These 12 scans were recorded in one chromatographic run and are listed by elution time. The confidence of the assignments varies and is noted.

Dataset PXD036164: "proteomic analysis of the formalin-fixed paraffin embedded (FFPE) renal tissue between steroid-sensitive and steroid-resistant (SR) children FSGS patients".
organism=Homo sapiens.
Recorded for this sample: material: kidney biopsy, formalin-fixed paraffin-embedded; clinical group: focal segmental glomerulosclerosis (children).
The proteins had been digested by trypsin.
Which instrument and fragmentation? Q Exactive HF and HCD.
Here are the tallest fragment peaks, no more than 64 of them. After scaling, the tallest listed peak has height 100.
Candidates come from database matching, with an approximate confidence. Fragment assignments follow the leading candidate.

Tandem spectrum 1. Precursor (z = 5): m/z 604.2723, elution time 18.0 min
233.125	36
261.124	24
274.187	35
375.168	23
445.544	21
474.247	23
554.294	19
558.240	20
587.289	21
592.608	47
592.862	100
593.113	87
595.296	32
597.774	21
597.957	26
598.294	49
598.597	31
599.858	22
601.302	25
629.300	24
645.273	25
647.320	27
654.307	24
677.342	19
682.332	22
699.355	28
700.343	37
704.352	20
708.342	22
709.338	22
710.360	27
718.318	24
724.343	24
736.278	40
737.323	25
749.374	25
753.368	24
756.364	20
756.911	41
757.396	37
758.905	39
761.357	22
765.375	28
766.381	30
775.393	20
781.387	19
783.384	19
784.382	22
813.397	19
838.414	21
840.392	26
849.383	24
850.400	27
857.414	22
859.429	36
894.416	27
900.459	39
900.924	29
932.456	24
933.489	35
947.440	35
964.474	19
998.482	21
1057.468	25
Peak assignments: y6 = 629.300; y7 +A = 700.343; y9 +GH = 894.416; y10 +Y = 1057.468; y11(2+) +H = 597.774; y12(2+) +L = 654.307; y22(3+) = 761.357; b6 = 736.278; y7-H2O = 682.332; b5-H2O = 558.240
Proposed sequence: HSSYTC(cam)IC(cam)GSGENSAVLHYGHAGAPNDR
ID confidence: 0.90
Not ruled out: none in contention

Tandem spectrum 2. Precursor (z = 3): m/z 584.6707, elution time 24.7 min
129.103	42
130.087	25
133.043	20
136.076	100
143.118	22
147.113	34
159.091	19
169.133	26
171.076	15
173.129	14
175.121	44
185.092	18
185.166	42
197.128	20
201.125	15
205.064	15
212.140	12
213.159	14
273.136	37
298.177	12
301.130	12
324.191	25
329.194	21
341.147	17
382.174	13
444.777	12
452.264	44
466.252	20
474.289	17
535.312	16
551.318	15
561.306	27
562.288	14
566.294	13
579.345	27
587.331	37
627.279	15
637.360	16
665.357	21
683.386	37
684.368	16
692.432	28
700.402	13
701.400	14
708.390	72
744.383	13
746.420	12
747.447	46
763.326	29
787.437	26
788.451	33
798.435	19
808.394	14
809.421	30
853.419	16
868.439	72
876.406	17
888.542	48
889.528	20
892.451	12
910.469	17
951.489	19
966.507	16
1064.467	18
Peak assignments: y1 +K = 147.113; y4 +PAH = 452.264; y7 +PVV = 747.447; y10(2+) +PPQ = 535.312; b2 +SP = 185.092; b3 +L = 298.177; b8 = 683.386; y1-H2O = 129.103; y1-NH3 = 130.087; b8-H2O = 665.357
Proposed sequence: SPLLAGGSPPQPVVPAHK
ID confidence: 0.90
Not ruled out: none in contention

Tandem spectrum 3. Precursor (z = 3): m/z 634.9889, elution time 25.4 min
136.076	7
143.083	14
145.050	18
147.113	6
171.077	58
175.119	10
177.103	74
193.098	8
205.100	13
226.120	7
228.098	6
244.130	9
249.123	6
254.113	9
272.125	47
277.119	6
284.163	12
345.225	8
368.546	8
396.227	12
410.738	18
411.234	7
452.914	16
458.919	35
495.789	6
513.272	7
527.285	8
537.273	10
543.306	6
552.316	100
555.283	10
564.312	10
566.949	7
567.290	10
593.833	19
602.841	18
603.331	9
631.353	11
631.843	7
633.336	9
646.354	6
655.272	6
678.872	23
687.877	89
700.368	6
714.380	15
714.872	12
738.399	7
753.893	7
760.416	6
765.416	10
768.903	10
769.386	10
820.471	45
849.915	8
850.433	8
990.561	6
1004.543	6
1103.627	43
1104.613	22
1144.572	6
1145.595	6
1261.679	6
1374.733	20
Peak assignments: nothing assigned
Proposed sequence: unassigned

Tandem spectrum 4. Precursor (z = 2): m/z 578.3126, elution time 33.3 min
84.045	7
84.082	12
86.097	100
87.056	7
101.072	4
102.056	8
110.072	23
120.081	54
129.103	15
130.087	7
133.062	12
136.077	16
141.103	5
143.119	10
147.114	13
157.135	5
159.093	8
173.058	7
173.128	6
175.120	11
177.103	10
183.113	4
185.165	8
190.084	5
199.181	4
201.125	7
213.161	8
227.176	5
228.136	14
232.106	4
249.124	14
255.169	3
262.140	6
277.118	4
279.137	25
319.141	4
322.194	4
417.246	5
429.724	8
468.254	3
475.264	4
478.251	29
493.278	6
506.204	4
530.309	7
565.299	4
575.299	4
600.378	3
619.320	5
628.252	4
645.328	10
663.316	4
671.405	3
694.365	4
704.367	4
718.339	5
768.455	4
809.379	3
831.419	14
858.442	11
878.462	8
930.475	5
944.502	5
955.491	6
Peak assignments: y1 +K = 147.114; y2 +D = 262.140; y5 +ALE = 575.299; y7 +PW = 858.442; y7(2+) = 429.724; y8 +P = 955.491; y8(2+) = 478.251; b2 +IS = 201.125; y1-H2O = 129.103; y1-NH3 = 130.087; b2-H2O = 183.113; a2 = 173.128; internal PPWALE = 694.365; immonium E-H2O = 84.045; immonium K-NH3 = 84.082; immonium L/I = 86.097; immonium E = 102.056; immonium W = 159.093
Proposed sequence: ISPPWALEDK
ID confidence: 0.98
Not ruled out: none in contention

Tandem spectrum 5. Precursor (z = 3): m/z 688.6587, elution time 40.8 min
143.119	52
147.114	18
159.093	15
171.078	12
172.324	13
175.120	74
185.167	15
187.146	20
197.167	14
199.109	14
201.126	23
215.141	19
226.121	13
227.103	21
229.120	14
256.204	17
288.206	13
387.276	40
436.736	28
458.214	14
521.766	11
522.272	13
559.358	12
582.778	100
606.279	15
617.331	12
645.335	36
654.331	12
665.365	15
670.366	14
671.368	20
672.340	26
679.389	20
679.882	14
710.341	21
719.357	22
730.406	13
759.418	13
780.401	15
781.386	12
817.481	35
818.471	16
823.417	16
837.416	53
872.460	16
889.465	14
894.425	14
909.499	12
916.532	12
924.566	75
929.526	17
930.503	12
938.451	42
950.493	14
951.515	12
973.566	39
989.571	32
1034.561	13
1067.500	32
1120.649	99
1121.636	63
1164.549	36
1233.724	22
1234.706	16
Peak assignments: y1 +R = 175.120; y3(2+) +EF = 226.121; y5 +TI = 665.365; y6 +D = 780.401; y7 +G = 837.416; y8 +I = 950.493
Proposed sequence: MSQYLESM(ox)QIGDTIEFR
ID confidence: 0.75
Not ruled out: M(ox)SQYLESMQIGDTIEFR (0.15)
Localization is not certain.

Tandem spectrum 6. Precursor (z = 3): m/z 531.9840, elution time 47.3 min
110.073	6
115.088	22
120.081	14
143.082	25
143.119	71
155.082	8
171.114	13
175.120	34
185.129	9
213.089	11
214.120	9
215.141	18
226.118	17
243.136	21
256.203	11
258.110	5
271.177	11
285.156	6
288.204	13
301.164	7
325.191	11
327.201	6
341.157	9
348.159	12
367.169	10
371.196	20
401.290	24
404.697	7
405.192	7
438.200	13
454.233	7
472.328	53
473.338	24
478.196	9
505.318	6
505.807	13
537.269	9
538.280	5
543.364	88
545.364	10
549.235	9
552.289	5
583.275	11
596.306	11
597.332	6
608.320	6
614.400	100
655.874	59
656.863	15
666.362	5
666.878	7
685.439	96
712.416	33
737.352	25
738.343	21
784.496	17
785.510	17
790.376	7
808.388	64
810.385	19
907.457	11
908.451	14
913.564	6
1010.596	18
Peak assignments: nothing assigned
Proposed sequence: unidentified
Some peaks fit a peptide that may have been co-isolated: LEQPDPGAVAAAAILR (3+), giving y1 = 175.120; b2 = 243.136; y2 = 288.204; y3 = 401.290; y4 = 472.328; y5 = 543.364; b5 = 583.275; y6 = 614.400; y7 = 685.439; b8 = 808.388; b9 = 907.457

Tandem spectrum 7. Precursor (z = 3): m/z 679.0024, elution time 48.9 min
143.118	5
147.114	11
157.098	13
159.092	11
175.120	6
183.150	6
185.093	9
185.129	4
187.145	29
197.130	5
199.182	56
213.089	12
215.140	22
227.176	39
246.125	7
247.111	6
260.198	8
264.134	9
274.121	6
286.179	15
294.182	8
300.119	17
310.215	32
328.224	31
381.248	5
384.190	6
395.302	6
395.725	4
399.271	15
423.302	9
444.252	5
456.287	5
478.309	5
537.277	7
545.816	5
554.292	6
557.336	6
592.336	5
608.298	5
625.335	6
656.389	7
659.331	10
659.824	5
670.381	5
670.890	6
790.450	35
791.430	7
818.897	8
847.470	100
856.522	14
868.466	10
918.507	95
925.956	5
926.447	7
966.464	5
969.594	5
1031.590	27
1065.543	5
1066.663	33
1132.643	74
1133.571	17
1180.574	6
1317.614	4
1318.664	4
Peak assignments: y1 +K = 147.114; y2 +I = 260.198; y8 = 1065.543; y9 +D = 1180.574; y10(2+) +H = 659.331; y13(2+) +GYV = 818.897; y15(2+) +DV = 925.956; b2 +SP = 185.093; b3 +D = 300.119; a2 = 157.098; immonium W = 159.092
Proposed sequence: SPDVGYVHDVNC(cam)FWVIK
ID confidence: 0.90
Not ruled out: none in contention
Probably co-isolated: IITLAGPTNAIFK (2+), giving b2 = 227.176; y2 = 294.182; b3 = 328.224; y7 = 790.450; y8 = 847.470; y9 = 918.507; y10 = 1031.590; y11 = 1132.643

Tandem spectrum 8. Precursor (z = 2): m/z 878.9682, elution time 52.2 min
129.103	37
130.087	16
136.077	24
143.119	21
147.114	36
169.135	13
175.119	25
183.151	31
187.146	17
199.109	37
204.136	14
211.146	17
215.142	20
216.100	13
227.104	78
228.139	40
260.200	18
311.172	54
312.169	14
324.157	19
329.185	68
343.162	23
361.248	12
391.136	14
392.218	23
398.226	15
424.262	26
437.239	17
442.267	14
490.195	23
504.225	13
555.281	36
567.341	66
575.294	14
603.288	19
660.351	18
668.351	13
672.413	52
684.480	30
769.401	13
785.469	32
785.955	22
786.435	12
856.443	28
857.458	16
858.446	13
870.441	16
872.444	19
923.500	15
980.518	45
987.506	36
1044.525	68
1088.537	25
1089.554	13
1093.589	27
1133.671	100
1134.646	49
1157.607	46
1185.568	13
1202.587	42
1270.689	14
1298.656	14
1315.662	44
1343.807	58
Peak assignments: y1 +K = 147.114; y2 +G = 204.136; y4 +ST = 392.218; y5 +Y = 555.281; y6 +I = 668.351; y7 +T = 769.401; y8 +S = 856.443; y9 +M = 987.506; y10 +T = 1088.537; y11 +N = 1202.587; y12 +L = 1315.662; b2 +LN = 228.139; b3 +T = 329.185; b4 +I = 442.267; b10 = 1089.554; y1-H2O = 129.103; y1-NH3 = 130.087; y11-NH3 = 1185.568; y12-NH3 = 1298.656; b3-H2O = 311.172; b4-H2O = 424.262; precursor-NH3(2+) = 870.441; immonium Y = 136.077
Proposed sequence: LNTILNTMSTIYSTGK
ID confidence: 0.99
Not ruled out: none in contention

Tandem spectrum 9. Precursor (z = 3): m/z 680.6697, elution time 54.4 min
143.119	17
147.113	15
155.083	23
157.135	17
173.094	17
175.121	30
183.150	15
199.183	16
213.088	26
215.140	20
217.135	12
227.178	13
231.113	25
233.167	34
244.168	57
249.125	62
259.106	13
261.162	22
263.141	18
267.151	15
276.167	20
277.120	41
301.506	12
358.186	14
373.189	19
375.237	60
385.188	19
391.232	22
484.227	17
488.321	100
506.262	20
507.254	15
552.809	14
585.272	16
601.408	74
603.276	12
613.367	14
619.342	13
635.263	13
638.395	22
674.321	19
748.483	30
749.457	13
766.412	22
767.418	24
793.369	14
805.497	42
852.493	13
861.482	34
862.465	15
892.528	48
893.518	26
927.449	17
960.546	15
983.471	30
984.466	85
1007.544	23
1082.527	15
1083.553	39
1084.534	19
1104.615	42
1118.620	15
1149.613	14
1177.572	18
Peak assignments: y1 +R = 175.121; y2 +T = 276.167; y3 +V = 375.237; y4 +L = 488.321; y5 +L = 601.408; y6 +F = 748.483; y7 +G = 805.497; y8 +S = 892.528; y9 +D = 1007.544; y10 +P = 1104.615; y10(2+) = 552.809; b2 +AT = 173.094; b6 = 603.276; b7 +A = 674.321; b2-H2O = 155.083; b6-H2O = 585.272; internal GPFA = 373.189
Proposed sequence: ATEGPFAM(ox)DPDSGFLLVTR
ID confidence: 0.99
Not ruled out: none in contention

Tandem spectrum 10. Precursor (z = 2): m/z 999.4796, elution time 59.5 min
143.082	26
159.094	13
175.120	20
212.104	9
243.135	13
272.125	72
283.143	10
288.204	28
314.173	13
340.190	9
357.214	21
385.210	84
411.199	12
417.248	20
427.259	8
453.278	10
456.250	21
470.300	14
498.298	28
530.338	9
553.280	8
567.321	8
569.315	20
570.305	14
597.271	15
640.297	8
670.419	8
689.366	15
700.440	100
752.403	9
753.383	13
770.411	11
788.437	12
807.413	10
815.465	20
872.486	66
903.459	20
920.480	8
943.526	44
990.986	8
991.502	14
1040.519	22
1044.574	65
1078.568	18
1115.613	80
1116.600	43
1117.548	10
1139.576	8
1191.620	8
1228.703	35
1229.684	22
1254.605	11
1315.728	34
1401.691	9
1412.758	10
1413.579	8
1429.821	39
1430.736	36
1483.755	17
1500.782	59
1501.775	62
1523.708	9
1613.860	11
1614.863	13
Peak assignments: y1 +R = 175.120; y6 = 689.366; y7 +V = 788.437; y8 +D = 903.459; y9 +H = 1040.519; y10 +V = 1139.576; y10(2+) = 570.305; y11 +D = 1254.605; y12 +F = 1401.691; b4 = 411.199; b5 +W = 597.271; y7-H2O = 770.411; immonium W = 159.094
Proposed sequence: (pyro)-QEIGWFDVHDVGELNTR
ID confidence: 0.90
Not ruled out: none in contention
Probably co-isolated: AAELIANSLATAGDGLIELR (2+), giving b2 = 143.082; b3 = 272.125; y2 = 288.204; b4 = 385.210; y3 = 417.248; b5 = 498.298; y4 = 530.338; y6 = 700.440; y7 = 815.465; y8 = 872.486; y9 = 943.526; y10 = 1044.574; y11 = 1115.613; y12 = 1228.703; y13 = 1315.728

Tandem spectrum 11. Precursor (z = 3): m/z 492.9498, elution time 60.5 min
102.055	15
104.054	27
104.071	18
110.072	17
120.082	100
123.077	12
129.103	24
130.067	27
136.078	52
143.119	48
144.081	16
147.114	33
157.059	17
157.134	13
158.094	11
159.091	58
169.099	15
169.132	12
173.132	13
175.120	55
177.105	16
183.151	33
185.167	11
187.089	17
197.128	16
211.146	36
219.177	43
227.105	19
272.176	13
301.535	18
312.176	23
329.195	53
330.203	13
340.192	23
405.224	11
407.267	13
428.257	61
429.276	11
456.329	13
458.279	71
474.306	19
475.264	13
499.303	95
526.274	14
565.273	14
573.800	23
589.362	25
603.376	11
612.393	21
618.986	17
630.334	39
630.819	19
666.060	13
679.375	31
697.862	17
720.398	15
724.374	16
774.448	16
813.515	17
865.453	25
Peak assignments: y1 +R = 175.120; y2 +P = 272.176; y3 +G = 329.195; y4 +V = 428.257; y5 +A = 499.303; y6 +L = 612.393; b2 +IP = 211.146; b3 +E = 340.192; b6 +PEL = 679.375; b7 +W = 865.453; y1-NH3 = 158.094; a2 = 183.151; internal PELW = 526.274; immonium E = 102.055; immonium W = 159.091
Proposed sequence: IPEPELWLAVGPR
ID confidence: 0.99
Not ruled out: none in contention

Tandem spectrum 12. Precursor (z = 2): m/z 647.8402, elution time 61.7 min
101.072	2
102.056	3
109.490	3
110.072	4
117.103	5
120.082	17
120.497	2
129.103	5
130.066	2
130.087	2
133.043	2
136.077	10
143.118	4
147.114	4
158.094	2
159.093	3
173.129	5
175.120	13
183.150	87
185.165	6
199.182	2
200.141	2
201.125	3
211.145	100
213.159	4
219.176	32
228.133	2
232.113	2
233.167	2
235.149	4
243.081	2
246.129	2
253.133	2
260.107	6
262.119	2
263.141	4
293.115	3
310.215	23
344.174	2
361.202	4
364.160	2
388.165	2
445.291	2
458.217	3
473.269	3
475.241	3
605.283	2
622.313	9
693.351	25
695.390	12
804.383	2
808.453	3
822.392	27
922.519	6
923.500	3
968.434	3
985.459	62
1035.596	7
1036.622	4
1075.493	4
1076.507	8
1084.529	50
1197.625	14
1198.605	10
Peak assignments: y1 +R = 175.120; y8 = 985.459; b3 +VPL = 310.215; b7 = 822.392; y1-NH3 = 158.094; y8-NH3 = 968.434; b7-H2O = 804.383; immonium E = 102.056; immonium H = 110.072
Proposed sequence: VPLMEHDNIAR
ID confidence: 0.60
Not ruled out: something else (0.40)